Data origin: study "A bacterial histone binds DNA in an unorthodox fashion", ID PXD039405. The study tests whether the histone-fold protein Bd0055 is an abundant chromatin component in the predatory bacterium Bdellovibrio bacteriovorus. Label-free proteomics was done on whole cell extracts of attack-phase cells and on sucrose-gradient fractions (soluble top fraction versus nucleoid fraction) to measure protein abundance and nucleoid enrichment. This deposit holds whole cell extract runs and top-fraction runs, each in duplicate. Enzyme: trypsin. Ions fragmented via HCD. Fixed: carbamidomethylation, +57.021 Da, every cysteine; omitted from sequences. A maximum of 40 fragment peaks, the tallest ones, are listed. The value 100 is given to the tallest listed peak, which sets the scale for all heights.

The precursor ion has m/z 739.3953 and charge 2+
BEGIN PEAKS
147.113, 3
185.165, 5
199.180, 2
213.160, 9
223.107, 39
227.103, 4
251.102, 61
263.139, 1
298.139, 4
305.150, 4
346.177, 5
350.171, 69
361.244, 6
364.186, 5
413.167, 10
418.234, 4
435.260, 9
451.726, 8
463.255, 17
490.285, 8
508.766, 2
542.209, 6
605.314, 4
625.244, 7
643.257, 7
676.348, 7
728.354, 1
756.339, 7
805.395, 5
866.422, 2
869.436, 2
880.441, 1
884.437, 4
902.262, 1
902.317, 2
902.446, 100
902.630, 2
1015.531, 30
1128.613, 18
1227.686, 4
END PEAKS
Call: SYVILPEADETLK (prob. 99%)
PTMs: none
Formula: C67H108N14O23
Intensity explained: 90%
Bonds covered: 10 of 12
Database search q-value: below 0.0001
Measured neutral mass: 1476.776 Da
Fragment ions: 147.113 y1+, 361.244 y3+, 490.285 y4+, 605.314 y5+, 676.348 y6+, 805.395 y7+, 902.446 y8+, 451.726 y8++, 1015.531 y9+, 1128.613 y10+, 1227.686 y11+, 251.102 b2+, 350.171 b3+, 463.255 b4+, 884.437 y8-H2O+, 223.107 a2+, 435.260 a4+, 185.165 int(VI-CO), 213.160 int(VI), 227.103 int(PE), 263.139 int(YV), 298.139 int(PEA), 413.167 int(PEAD), 542.209 int(PEADE), 643.257 int(PEADET)